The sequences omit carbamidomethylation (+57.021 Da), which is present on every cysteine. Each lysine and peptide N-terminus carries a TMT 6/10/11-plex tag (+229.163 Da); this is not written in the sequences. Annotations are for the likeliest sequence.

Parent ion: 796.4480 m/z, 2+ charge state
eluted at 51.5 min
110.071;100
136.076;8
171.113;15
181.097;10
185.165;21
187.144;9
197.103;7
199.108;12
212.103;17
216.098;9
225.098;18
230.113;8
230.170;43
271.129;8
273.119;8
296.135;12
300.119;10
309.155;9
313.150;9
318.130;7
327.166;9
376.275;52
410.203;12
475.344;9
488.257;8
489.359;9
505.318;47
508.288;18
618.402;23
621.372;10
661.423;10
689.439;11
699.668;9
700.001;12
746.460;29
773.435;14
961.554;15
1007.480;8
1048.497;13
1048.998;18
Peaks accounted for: y1+ 376.275, y2+ 489.359, y3+ 618.402, y4+ 746.460, y6+ 961.554, imm H 110.071, imm Y 136.076, tag ion 230.170
Possible identities:
- HYTSQQELK (confidence 0.99)
PTMs: only the fixed ones
Molecular formula: C65[13C]8H116N16[15N]2O21
Theoretical neutral mass: 1590.8772 Da
Error: +2.7 ppm
Matched intensity: 41%
Cleavages seen: 5 of 8
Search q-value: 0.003
From protein: Disks large-associated protein 1 (Dlgap1, Q9D415)
Taxon: Mus musculus
Measured neutral mass: 1590.881 Da
Residues whose order the peaks leave open: H1-T3, S4-Q5

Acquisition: Origin (species): Mus musculus. Tissue lysis in RIPA, acetone precipitation, trypsin digestion, TMT11plex labelling, ZIC-HILIC glycopeptide enrichment; Vanquish Neo nanoLC, Orbitrap Exploris 240, DDA stepped HCD. The sample: strain: C57BL/6N; sex: male and female mixed in TMT set. Proteins were subjected to digestion with trypsin. Spectra from Orbitrap Exploris 240, fragmentation method HCD.